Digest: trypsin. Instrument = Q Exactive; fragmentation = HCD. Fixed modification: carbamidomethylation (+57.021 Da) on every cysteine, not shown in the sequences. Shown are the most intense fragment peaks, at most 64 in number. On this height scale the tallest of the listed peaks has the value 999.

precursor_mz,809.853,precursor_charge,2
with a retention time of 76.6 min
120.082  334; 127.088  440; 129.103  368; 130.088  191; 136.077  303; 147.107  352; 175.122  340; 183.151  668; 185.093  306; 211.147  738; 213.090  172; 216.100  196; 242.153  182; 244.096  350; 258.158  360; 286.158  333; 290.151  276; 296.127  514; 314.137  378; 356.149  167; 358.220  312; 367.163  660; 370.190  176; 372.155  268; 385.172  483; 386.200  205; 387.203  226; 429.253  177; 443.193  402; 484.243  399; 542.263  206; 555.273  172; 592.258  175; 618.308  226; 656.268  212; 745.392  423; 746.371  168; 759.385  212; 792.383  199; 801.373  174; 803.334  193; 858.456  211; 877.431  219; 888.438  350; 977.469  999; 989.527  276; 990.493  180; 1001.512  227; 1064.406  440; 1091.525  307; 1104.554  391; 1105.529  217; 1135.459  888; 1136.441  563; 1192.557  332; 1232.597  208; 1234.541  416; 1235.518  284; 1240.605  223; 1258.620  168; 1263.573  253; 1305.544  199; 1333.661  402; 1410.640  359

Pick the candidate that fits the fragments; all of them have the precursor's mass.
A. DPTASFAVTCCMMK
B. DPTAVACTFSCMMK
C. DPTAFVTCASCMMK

DPTAVACTFSCMMK, option B. b and y ions with a match: 4 for A, 10 for B and 5 for C.

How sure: 99%
Labelled peaks:
656.268 y5
803.334 y6
1064.406 y8
1135.459 y9
1305.544 y11
213.090 b2
314.137 b3
385.172 b4
484.243 b5
555.273 b6
129.103 y1-H2O
130.088 y1-NH3
296.127 b3-H2O
367.163 b4-H2O
185.093 a2
242.153 AVA internal
120.082 immonium F